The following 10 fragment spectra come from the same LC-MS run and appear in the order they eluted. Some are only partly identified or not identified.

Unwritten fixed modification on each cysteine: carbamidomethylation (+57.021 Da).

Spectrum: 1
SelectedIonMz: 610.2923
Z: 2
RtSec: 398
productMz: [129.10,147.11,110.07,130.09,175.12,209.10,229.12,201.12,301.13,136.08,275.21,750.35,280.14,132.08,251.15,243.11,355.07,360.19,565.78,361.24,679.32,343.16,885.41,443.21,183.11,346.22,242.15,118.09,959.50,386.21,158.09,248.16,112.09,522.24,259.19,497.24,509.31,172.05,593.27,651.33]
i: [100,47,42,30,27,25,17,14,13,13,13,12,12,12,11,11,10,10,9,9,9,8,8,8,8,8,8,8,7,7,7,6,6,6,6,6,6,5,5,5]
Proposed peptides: unknown

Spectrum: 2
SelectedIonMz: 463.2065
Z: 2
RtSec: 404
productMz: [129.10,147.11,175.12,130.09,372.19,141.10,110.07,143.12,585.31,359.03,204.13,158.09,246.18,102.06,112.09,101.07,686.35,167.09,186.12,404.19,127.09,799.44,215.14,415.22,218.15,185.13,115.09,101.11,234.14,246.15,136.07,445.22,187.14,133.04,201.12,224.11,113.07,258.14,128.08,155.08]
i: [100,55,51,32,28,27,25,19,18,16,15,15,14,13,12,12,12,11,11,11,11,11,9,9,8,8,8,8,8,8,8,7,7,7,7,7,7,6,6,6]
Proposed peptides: unidentified

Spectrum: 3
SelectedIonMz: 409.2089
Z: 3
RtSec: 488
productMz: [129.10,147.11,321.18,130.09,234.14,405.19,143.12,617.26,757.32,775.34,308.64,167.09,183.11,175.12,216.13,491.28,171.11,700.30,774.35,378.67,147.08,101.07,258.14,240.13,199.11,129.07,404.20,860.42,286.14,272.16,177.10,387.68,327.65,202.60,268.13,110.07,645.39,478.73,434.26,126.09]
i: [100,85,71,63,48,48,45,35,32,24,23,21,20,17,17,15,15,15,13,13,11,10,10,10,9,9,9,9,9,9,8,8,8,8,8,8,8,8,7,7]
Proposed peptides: unidentified

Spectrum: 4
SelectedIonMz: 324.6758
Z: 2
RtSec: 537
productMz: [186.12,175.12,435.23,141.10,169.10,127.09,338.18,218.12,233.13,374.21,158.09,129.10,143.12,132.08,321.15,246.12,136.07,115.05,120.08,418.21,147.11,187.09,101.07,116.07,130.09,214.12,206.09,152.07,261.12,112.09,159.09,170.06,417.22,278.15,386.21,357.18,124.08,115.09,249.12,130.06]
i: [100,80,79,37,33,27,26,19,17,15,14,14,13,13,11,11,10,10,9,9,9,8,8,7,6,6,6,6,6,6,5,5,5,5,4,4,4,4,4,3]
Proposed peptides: no confident match

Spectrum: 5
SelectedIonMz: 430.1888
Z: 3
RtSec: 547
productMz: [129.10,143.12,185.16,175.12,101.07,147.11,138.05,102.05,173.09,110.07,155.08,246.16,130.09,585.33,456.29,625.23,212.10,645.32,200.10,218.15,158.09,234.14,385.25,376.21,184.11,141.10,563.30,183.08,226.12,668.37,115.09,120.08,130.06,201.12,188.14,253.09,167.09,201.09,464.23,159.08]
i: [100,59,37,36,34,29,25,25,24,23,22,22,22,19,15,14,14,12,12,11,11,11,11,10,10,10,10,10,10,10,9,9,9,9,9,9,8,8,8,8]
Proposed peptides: {"TFHDPSQDDAR": "60%"}
Peak assignments:
175.12 y1
101.07 Q immonium
110.07 H immonium
246.16 y2
158.09 y1-17
120.08 F immonium

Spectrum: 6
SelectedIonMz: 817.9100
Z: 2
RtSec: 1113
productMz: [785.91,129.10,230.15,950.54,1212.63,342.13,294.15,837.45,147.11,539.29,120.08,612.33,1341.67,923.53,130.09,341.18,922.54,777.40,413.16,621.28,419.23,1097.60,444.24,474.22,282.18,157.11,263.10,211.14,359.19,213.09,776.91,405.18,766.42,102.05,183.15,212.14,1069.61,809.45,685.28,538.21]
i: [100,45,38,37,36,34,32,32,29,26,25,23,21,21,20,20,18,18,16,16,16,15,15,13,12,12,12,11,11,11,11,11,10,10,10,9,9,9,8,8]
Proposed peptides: {"RPLGDINAIFDEM(ox)K": "99%"}
Theoretical neutral mass: 1633.8134 Da; Precursor error: -4.9 ppm; Cleavages seen: 8 of 13
Peak assignments:
785.91 precursor-64^2+
129.10 y1-18
230.15 y2-64
950.54 b9
1212.63 b11
294.15 y2
837.45 b8
147.11 y1
539.29 b5
120.08 F immonium
1341.67 b12
130.09 y1-17
922.54 a9
621.28 y5-64
419.23 b8^2+
1097.60 b10
474.22 y4-64
359.19 y3-64
405.18 y3-18
766.42 b7
102.05 E immonium
1069.61 a10
685.28 y5
538.21 y4

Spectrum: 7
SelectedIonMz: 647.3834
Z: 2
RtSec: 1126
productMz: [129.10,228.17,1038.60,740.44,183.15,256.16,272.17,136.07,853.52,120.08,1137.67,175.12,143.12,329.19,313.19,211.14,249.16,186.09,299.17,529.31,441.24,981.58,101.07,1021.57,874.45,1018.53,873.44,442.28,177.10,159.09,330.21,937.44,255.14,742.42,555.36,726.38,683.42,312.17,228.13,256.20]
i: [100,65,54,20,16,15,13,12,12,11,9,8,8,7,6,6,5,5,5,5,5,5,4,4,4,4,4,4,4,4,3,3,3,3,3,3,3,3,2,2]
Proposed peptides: unidentified

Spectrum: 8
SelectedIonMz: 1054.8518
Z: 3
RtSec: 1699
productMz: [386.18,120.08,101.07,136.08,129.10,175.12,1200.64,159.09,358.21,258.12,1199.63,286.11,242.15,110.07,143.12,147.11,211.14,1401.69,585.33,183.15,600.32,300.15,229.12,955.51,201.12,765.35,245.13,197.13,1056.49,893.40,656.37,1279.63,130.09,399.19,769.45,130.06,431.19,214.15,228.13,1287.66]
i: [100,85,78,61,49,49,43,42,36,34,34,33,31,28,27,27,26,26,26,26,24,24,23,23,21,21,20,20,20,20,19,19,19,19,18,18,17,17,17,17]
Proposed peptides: {"AWQLPLFDEYQEQLDSPFADIANIGGPK": "90%"}
Theoretical neutral mass: 3161.5346 Da; Precursor error: -0.3 ppm; Cleavages seen: 10 of 27
Peak assignments:
386.18 b3
120.08 F immonium
101.07 Q immonium
136.08 Y immonium
129.10 y1-18
1200.64 y12 isotope
159.09 W immonium
358.21 y4
258.12 b2
1199.63 y12
242.15 internal QL
147.11 y1
211.14 internal LP
1401.69 y14
585.33 y6
183.15 internal LP-28
600.32 y12^2+
300.15 internal ADI
229.12 internal LD
955.51 y10
201.12 internal LD-28
245.13 internal PF
656.37 y7
130.09 y1-17
769.45 y8
431.19 internal PFAD
214.15 internal QL-28
228.13 internal NI

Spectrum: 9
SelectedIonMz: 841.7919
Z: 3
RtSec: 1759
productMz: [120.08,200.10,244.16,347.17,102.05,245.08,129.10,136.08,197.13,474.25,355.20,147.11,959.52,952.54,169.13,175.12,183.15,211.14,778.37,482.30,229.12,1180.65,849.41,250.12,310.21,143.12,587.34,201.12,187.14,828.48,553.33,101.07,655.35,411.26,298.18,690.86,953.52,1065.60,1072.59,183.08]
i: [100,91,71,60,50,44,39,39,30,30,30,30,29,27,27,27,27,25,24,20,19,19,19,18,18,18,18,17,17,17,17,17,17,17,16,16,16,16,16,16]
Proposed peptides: {"LPVLATLDELDEAALMQILTEPK": "99%"}
Theoretical neutral mass: 2522.3553 Da; Precursor error: -0.6 ppm; Cleavages seen: 12 of 22
Peak assignments:
244.16 y2
102.05 E immonium
129.10 y1-18
474.25 y4
355.20 y3-18
147.11 y1
959.52 y8
952.54 b9
183.15 a2
211.14 b2
482.30 internal PVLAT
229.12 y4-17^2+
1180.65 b11
310.21 b3
587.34 y5
828.48 y7
101.07 Q immonium
1065.60 b10
1072.59 y9

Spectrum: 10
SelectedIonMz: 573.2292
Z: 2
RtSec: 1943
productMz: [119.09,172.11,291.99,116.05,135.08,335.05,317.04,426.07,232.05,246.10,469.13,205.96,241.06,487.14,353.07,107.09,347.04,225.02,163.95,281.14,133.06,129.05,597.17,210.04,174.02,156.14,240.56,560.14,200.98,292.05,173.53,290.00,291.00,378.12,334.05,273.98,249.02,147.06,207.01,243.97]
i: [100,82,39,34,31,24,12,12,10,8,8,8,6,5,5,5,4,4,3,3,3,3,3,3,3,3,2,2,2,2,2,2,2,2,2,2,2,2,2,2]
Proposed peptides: none found

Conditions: The proteins underwent trypsin digestion. Run on Q Exactive HF, fragmented with HCD.